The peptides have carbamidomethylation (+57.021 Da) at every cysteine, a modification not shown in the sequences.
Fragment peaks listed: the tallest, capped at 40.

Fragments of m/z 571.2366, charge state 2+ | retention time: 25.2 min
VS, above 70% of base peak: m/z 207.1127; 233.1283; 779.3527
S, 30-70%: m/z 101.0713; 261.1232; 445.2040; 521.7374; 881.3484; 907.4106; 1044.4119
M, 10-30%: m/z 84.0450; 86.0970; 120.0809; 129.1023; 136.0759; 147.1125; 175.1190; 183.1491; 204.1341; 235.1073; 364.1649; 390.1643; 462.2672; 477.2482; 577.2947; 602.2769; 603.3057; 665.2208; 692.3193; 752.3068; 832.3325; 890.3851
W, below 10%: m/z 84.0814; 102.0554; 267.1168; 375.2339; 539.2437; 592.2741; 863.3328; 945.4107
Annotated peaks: {"y1 +K": 147.1125, "y2 +G": 204.1341, "y3 +C": 364.1649, "y4 +I": 477.2482, "y5 +D": 592.2741, "y6 +C": 752.3068, "y7 +E": 881.3484, "y8 +Y": 1044.4119, "b2 +PY": 261.1232, "b3 +E": 390.1643, "b5 +CD": 665.2208, "y1-H2O": 129.1023, "y7-H2O": 863.3328, "a2": 233.1283, "immonium E-H2O": 84.0450, "immonium K-NH3": 84.0814, "immonium L/I": 86.0970, "immonium E": 102.0554, "immonium Y": 136.0759}
Leading candidate: PYECDICGK (likely, 80%); else PYQ(+0.98)CDICGK (long shot, 10%)
Likely interfering peptide: SFQSDDSSLR (2+), giving y1 175.1190, b2 235.1073, y3 375.2339, y4 462.2672, y5 577.2947, y6 692.3193, y7 779.3527, y8 907.4106

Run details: Organism of origin: Homo sapiens. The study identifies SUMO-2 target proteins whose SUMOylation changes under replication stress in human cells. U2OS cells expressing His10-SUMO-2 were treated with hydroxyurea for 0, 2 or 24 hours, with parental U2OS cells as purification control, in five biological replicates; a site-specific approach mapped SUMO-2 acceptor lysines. The sample: strain: U2OS; treatment: hydroxyurea; time: 24 h; extract: His10-SUMO-2 conjugate purification (denaturing). The protein sample was treated with trypsin for digestion. The spectra were recorded with HCD fragmentation.